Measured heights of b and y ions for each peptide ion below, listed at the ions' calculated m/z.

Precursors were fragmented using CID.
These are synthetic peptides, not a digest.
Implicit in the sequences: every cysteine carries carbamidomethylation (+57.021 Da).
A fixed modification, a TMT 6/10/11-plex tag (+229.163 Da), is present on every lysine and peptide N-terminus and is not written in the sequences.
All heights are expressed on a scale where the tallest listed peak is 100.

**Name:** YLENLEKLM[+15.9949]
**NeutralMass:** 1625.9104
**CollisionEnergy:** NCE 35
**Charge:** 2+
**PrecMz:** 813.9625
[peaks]
731.440 <100> b8²⁺
674.897 <59> b7²⁺
635.360 <30> b3
992.565 <30> y6
991.530 <28> b6
636.395 <21> y3
393.234 <19> b1
749.403 <14> b4
862.487 <14> b5
506.318 <13> b2
1234.691 <12> y8
1121.607 <11> y7
765.438 <9> y4
878.522 <5> y5
1348.788 <1> b7

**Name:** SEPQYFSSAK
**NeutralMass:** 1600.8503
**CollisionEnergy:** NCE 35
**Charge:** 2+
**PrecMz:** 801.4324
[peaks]
1156.620 <100> y8
768.445 <59> y5
446.245 <56> b2
621.377 <30> y4
376.276 <29> y1
447.313 <17> y2
931.509 <17> y6
534.345 <16> y3
834.419 <16> b5
671.356 <15> b4
317.202 <13> b1
981.488 <12> b6
1155.552 <10> b8
643.335 <8> y9²⁺
1068.520 <7> b7
1226.589 <7> b9
1285.663 <7> y9
543.298 <4> b3
530.287 <3> y7²⁺
1059.567 <3> y7

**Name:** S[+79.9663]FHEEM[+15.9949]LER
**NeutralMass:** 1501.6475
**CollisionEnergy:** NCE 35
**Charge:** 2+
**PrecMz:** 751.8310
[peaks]
693.324 <100> y5
681.296 <20> b3
1106.494 <20> y8
810.339 <18> b4
564.281 <17> y4
939.381 <14> b5
959.425 <12> y7
397.169 <11> b1
822.366 <9> y6
1328.543 <8> b8
417.246 <5> y3
664.775 <5> b8²⁺
544.237 <4> b2
600.254 <3> b7²⁺
405.673 <2> b4²⁺
1086.417 <2> b6
1199.500 <2> b7
304.162 <1> y2

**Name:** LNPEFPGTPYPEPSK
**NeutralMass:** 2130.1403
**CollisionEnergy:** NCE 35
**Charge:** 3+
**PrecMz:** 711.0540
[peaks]
689.403 <100> y4
393.732 <52> y5²⁺
830.461 <52> b5
523.790 <48> y7²⁺
786.456 <46> y5
651.351 <42> y10²⁺
560.361 <37> y3
376.276 <25> y1
683.393 <25> b4
1085.583 <23> b8
1345.699 <18> b10
1046.572 <16> y7
949.519 <7> y6
280.684 <6> y3²⁺
475.263 <5> y6²⁺
574.313 <5> y8²⁺
724.885 <5> y11²⁺
789.406 <5> y12²⁺
457.297 <4> b2
463.308 <4> y2
602.824 <4> y9²⁺
554.350 <2> b3
837.932 <2> y13²⁺
984.535 <2> b7
343.254 <1> b1
345.205 <1> y4²⁺
894.954 <1> y14²⁺
927.514 <1> b6

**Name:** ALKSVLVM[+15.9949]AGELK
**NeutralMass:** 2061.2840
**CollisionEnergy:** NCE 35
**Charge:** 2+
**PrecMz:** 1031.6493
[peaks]
1169.802 <100> b7
376.276 <50> y1
489.360 <50> y2
746.461 <50> y5
771.549 <50> b3
957.650 <50> b5
1070.734 <50> b6
675.424 <25> y4
844.015 <25> b12²⁺
858.581 <25> b4
881.549 <25> y12²⁺
893.496 <25> y6
992.565 <25> y7
1105.649 <25> y8

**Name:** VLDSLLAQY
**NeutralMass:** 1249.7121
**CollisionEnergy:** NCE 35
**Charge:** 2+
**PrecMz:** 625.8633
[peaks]
870.550 <100> b6
941.587 <80> b7
757.466 <58> b5
607.345 <47> y5
494.261 <33> y4
310.140 <30> y2
381.177 <23> y3
1069.646 <20> b8
644.382 <12> b4
442.323 <10> b2
329.239 <8> b1
557.350 <8> b3
922.488 <8> y8
182.081 <5> y1
809.404 <3> y7